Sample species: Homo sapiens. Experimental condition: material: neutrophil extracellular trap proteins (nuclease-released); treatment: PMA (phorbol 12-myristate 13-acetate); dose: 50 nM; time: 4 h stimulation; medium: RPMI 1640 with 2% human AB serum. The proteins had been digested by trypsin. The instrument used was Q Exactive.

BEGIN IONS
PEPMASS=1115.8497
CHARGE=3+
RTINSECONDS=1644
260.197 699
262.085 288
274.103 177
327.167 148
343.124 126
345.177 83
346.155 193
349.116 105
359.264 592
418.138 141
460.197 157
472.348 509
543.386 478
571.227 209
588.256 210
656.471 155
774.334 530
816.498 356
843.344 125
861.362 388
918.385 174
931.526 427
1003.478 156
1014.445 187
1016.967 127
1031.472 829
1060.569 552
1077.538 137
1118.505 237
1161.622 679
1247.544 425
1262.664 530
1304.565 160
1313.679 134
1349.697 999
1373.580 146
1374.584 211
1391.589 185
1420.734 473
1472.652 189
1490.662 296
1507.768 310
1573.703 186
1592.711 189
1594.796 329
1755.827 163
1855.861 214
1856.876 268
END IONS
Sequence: (+57.02)-KC(+57.02)NQWSGLSEGSVTC(+57.02)SSASTTEDC(+57.02)IALVLK
Match confidence: 0.75
Lower-ranked matches: K(+57.02)C(+57.02)NQWSGLSEGSVTC(+57.02)SSASTTEDC(+57.02)IALVLK - 0.15
Protein match: Lactotransferrin (LTF, P02788); Residues: 376-405; Taxon: Homo sapiens
Peak identities (first sequence): 1349.697 y12, 1031.472 b8, 260.197 y2, 1161.622 y10, 359.264 y3, 1060.569 y9, 774.334 b5, 1262.664 y11, 472.348 y4, 543.386 y5, 1420.734 y13, 931.526 y8, 1247.544 b10, 861.362 b6, 816.498 y7, 1594.796 y15, 1507.768 y14, 1490.662 b13, 262.085 int(TC(+57.02)), 1856.876 y17 13C, 1118.505 b9, 1855.861 y17, 1374.584 b12-NH3, 588.256 b4, 571.227 b4-NH3, 346.155 b2, 1472.652 b13-H2O, 1014.445 b8-NH3, 1573.703 b14-H2O, 1391.589 b12, 274.103 int(SEG), 918.385 b7, 1304.565 b11, 460.197 b3, 1003.478 a8, 656.471 y6, 1373.580 b12-H2O, 349.116 int(TC(+57.02)S), 345.177 int(SGLS)